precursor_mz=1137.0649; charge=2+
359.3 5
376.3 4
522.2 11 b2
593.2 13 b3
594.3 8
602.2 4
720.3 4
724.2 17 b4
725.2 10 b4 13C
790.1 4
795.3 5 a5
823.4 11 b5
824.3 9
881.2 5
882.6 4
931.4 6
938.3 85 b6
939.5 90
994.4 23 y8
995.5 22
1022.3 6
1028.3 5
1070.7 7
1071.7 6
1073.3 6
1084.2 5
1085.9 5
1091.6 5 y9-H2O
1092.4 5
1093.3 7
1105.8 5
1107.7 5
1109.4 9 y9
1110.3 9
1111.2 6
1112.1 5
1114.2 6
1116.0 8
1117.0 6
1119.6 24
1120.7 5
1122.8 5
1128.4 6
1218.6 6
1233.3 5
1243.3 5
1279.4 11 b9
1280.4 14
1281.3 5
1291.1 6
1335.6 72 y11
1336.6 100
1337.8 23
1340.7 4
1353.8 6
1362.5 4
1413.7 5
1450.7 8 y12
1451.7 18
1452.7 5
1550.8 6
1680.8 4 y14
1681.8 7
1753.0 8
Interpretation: (+229.16)-EYAMVDPEDISITELYR, 99%
Modifications: a TMT 6/10/11-plex tag on the N-terminus
Monoisotopic mass: 2272.1136 Da
Species: Homo sapiens
Precursor neutral mass: 2272.115 Da

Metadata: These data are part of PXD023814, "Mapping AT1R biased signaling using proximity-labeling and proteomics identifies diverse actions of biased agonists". The sample was obtained from Homo sapiens. The sample: material: cells (streptavidin-enriched proximity-labeled proteins); genotype: doxycycline-inducible AT1R-APEX overexpression; extract: biotin-streptavidin enrichment; method: TMT multiplexed labeling, Orbitrap. Digestion: trypsin. How were the ions fragmented? By CID. MS2 resolution: low (0.5 m/z tolerance).